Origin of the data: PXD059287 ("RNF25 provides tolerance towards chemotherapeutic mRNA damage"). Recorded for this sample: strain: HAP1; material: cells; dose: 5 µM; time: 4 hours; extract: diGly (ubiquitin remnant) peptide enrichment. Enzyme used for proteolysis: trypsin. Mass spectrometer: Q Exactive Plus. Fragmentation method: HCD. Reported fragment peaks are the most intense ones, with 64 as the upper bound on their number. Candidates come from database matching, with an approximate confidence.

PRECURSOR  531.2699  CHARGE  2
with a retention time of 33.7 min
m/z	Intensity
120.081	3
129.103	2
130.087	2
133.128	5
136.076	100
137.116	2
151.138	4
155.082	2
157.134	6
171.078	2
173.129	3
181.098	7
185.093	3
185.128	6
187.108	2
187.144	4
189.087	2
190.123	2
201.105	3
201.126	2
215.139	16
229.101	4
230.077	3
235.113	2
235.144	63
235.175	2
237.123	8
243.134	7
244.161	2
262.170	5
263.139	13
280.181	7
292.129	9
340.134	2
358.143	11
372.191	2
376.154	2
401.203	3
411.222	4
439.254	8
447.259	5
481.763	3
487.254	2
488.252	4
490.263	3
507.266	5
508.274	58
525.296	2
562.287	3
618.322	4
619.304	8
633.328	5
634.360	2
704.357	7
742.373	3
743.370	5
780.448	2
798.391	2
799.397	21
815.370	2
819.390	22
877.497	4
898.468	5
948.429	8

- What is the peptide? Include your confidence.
  YVYQPMEK(+4)
Match confidence: 99%
Not ruled out: n/a

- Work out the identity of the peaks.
  y1 151.14, y2 280.18, y3 411.22, y4 508.27, y6 799.40, y7 898.47, b2 263.14, y1-18 133.13, y2-18 262.17, y4-18 490.26, y5-18 618.32, y5-17 619.30, a2 235.14, internal PM-28 201.11, internal PM 229.10, internal YQ 292.13, internal PME-18 340.13, internal PME 358.14, internal VYQP 488.25, Y immonium 136.08

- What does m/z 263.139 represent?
  Peak at m/z 263.139, assigned b2: the first 2 residues (YV), charge 1+.

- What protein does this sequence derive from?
  Coatomer subunit delta (ARCN1, P48444), residues 56 to 63.

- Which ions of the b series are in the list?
  b2.

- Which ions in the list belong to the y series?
  y1, y2, y3, y4, y6 and y7.